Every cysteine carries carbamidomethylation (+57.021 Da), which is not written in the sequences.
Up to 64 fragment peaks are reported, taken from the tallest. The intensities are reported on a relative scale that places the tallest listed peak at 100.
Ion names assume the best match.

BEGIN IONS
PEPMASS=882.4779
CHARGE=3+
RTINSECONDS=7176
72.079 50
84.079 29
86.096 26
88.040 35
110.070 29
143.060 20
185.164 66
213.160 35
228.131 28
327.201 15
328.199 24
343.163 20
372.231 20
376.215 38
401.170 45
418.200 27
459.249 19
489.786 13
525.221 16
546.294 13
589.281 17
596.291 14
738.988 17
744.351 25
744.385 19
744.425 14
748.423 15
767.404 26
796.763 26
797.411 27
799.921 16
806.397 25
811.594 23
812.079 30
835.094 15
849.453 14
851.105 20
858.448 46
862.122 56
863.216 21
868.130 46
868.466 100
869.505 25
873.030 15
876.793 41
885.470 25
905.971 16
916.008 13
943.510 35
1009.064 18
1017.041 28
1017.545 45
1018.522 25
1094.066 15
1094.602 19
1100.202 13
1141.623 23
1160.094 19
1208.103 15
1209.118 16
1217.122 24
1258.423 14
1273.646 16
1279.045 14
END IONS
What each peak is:
ion	m/z
y3	376.215
y7	748.423
y8	885.470
y14 2+	744.385
y16 2+	858.448
y18 2+	943.510
y19 2+	1017.041
y21 2+	1160.094
y22 2+	1217.122
y23 2+	1273.646
b2	213.160
b3	327.201
y8-NH3	868.466
y15-H2O 2+	799.921
y16-H2O 2+	849.453
y20-NH3 2+	1094.066
y22-H2O 2+	1208.103
a2	185.164
parent-NH3 3+	876.793
immonium V	72.079
immonium K-NH3	84.079
immonium L/I	86.096
immonium D	88.040
immonium H	110.070
y19 2+ iso1	1017.545
Putative peptide: VINDK[+43.0058]FGIVEGLMTTVHSITATQK
Match confidence: low, 40%

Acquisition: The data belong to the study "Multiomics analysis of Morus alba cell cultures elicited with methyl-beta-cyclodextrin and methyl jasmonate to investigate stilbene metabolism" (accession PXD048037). Species sampled: Morus alba. Recorded for this sample: material: suspension culture cells; extract: total protein, phenol extraction, tryptic digest. Proteins were subjected to digestion with trypsin. Instrument and fragmentation method: 6550 iFunnel Q-TOF LC/MS, CID.